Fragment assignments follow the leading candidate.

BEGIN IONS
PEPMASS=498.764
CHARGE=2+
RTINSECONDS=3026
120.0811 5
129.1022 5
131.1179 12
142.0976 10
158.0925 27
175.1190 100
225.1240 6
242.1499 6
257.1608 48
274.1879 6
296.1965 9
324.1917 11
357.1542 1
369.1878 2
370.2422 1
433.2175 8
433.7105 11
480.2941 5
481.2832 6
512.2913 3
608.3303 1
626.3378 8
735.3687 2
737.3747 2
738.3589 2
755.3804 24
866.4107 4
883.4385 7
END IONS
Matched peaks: 158.0925 is y1-NH3 | 175.1190 is y1 | 225.1240 is b2-NH3 | 242.1499 is b2 | 257.1608 is y2-NH3 | 274.1879 is y2 | 369.1878 is y6-H2O++ | 433.2175 is y7-H2O++ | 433.7105 is y7-NH3++ | 512.2913 is y4 | 608.3303 is y5-H2O | 626.3378 is y5 | 737.3747 is y6-H2O | 738.3589 is y6-NH3 | 755.3804 is y6 | 866.4107 is y7-NH3 | 883.4385 is y7
Possible peptides:
* LQENTHVR [99%]
PTMs: none | Formula: C41H69N15O14 | Calculated monoisotopic mass: 995.5148 Da | Matched intensity: 80% | Backbone bonds with an ion: 6 of 7

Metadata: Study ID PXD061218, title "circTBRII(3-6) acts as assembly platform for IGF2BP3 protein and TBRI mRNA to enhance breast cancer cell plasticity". Sample: Homo sapiens. RNA pull-down with biotinylated probes and streptavidin beads from MDA-MB-231 lysate; on-bead trypsin digestion; nano C18 LC-MS/MS (120 min gradient) on Orbitrap Exploris 480, data-dependent top 20 HCD. Experimental condition: strain: MDA-MB-231; material: cell lysate; extract: RNA pull-down with biotinylated antisense probe, on-bead tryptic digest. For digestion, trypsin was used. Measured on Orbitrap Exploris 480 (HCD).